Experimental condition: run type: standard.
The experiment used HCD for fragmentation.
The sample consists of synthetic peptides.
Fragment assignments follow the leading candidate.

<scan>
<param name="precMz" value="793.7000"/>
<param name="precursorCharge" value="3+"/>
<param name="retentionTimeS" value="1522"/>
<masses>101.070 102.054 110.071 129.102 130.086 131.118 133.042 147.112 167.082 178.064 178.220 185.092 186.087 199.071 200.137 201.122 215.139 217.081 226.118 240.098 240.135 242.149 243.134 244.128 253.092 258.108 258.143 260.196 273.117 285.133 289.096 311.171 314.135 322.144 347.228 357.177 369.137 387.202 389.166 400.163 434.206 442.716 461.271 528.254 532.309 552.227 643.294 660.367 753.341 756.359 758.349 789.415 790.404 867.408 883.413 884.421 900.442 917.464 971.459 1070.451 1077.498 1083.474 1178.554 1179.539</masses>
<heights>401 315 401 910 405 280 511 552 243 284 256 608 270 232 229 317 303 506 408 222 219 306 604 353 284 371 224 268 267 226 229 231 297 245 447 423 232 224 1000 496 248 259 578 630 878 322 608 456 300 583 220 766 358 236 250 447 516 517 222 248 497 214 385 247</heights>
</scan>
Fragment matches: 147.112 is y1 +K, 260.196 is y2 +L, 347.228 is y3 +S, 461.271 is y4 +N, 532.309 is y5 +A, 660.367 is y6 +Q, 789.415 is y7 +E, 917.464 is y8 +Q, 1077.498 is y9 +C[Carbamidomethyl], 1178.554 is y10 +T, 244.128 is b2 +KD, 528.254 is b4 +FH, 322.144 is b5²⁺ +D, 756.359 is b6 +L, 884.421 is b7 +Q, 442.716 is b7²⁺, 971.459 is b8 +S, 129.102 is y1-H2O, 130.086 is y1-NH3, 258.143 is y5-NH3²⁺, 900.442 is y8-NH3, 226.118 is b2-H2O, 867.408 is b7-NH3, 434.206 is b7-NH3²⁺, 1083.474 is b9-NH3, 186.087 is int. AN, 199.071 is int. SE-H2O, 201.122 is int. SL, 217.081 is int. SE, 240.098 is int. QE-H2O, 242.149 is int. LQ, 253.092 is int. HD, 258.108 is int. QE, 273.117 is int. ANS, 285.133 is int. FH, 289.096 is int. C[Carbamidomethyl]Q, 357.177 is int. DLQ, 400.163 is int. DFH, 101.070 is Q immonium, 102.054 is E immonium, 110.071 is H immonium, 133.042 is C(cam) immonium
Suggested sequence: KDFHDLQSETTC[Carbamidomethyl]QEQANSLK, 99%
Chemical formula: C98H155N29O38S; Monoisotopic mass: 2378.0809 Da; Mass error: -1.1 ppm; Matched intensity: 69%; Backbone bonds with an ion: 16 of 19; Precursor neutral mass: 2378.078 Da; Residues whose order the peaks leave open: K1-D2, F3-H4, E9-T10